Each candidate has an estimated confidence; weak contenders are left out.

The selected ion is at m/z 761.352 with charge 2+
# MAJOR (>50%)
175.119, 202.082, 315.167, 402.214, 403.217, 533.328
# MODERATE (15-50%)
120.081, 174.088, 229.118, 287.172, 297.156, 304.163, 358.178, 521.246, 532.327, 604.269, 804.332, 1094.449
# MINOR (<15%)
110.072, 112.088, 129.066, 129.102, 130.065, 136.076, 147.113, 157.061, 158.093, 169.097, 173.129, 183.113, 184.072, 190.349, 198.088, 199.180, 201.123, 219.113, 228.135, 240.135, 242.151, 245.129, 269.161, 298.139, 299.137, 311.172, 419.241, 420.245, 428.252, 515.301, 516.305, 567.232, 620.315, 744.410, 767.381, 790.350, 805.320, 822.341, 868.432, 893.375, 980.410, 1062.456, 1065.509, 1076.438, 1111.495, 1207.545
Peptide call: NSLINSAW(+31.99)GNEER
Assignment confidence: strong
Could also be: -
Modifications: dioxidation on W8
Theoretical neutral mass: 1520.6855 Da
Share of listed intensity explained: 47%
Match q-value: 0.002
Taxon: Caenorhabditis elegans
Neutral mass: 1520.689 Da
Annotated peaks:
  112.09 imm R-NH3
  158.09 y_1-NH3
  173.13 int. SL-CO
  174.09 a_2
  175.12 y_1
  183.11 int. SL-H2O
  184.07 b_2-H2O
  201.12 int. SL
  202.08 b_2
  228.14 int. IN
  287.17 a_3
  297.16 b_3-H2O
  298.14 b_3-NH3
  304.16 y_2
  315.17 b_3
  428.25 b_4
  604.27 y_5
  804.33 y_6-H2O
  805.32 y_6-NH3
  822.34 y_6
  893.38 y_7
  980.41 y_8
  1076.44 y_9-H2O
  1094.45 y_9
  1207.55 y_10

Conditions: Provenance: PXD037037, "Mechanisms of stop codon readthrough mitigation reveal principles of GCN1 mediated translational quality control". Species listed for the study: Caenorhabditis elegans and Homo sapiens. The protein sample was treated with trypsin for digestion. Instrument: Q Exactive HF; fragmentation: HCD.